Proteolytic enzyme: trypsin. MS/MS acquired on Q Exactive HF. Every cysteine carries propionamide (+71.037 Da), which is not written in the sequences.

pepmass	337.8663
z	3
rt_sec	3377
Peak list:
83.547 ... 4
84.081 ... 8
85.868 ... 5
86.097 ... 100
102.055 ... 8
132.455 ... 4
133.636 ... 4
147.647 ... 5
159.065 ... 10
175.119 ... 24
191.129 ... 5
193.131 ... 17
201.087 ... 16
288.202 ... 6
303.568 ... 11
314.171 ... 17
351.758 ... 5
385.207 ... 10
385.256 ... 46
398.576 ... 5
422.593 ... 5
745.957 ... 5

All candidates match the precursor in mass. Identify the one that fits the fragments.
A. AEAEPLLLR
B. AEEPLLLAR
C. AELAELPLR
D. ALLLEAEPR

Choose C, AELAELPLR. Totals of matched b and y ions: 3 for A, 2 for B, 7 for C and 1 for D.

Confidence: 0.99
Peak annotations: 86.10 -> L/I immonium | 102.06 -> E immonium | 175.12 -> y1 | 193.13 -> y3++ | 201.09 -> b2 | 288.20 -> y2 | 314.17 -> b3 | 385.21 -> b4 | 385.26 -> y3